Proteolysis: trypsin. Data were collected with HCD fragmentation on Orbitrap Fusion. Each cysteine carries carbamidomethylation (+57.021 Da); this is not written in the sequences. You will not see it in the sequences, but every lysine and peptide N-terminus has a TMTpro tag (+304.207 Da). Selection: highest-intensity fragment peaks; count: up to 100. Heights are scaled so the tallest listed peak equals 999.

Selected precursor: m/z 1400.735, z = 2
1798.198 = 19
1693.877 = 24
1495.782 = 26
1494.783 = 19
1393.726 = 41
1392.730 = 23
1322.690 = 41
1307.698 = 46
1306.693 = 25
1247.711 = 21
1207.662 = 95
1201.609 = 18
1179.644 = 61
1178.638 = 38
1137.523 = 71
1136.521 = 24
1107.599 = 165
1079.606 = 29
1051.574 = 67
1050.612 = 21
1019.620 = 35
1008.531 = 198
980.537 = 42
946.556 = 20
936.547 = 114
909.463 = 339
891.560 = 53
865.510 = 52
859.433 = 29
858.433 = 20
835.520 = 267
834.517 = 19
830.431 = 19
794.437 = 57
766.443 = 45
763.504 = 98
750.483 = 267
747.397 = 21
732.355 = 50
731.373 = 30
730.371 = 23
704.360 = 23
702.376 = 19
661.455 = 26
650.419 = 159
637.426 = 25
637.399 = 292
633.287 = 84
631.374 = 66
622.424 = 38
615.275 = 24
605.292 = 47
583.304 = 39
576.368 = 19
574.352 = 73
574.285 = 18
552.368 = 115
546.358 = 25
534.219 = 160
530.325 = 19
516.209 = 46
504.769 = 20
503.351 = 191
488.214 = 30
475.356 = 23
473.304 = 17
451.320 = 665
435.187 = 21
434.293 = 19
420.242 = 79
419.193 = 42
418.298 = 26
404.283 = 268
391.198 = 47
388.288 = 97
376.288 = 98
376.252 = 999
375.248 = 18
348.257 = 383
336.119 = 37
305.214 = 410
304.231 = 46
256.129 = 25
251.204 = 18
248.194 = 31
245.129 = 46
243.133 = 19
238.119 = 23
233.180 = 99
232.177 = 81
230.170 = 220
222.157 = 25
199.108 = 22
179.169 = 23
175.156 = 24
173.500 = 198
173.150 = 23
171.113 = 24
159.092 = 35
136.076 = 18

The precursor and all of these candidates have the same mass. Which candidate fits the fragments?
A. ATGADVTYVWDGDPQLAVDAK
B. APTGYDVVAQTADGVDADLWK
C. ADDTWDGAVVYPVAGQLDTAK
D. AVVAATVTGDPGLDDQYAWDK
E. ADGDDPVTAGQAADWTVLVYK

B: APTGYDVVAQTADGVDADLWK. Per candidate, the matched b and y ions number 2 for A, 21 for B, 3 for C, 2 for D and 2 for E.

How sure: high
Ions assigned: b1 = 376.252; y1 = 451.320; tag ion = 305.214; a1 = 348.257; b6 = 909.463; y2 = 637.399; y3 = 750.483; b7 = 1008.531; b8 = 1107.599; int(PTGYD) = 534.219; y5 = 936.547; y8 = 1207.662; int(PTGYDV) = 633.287; b3 = 574.352; y6 = 1051.574; b4 = 631.374; b5 = 794.437; y4 = 865.510; a5 = 766.443; a7 = 980.537; int(PTGY) = 419.193; y10 = 1393.726; y9 = 1322.690; b9 = 1178.638; int(GYD) = 336.119; imm. W = 159.092; a8 = 1079.606; y11 isotope = 1495.782; int(PTG) = 256.129; b10 = 1306.693; a3 = 546.358; int(VA) = 171.113; y13 = 1693.877; int(PTG-18) = 238.119; int(PT) = 199.108; int(GYDV) = 435.187; y11 = 1494.783; y1-17 = 434.293; imm. Y = 136.076; b2 = 473.304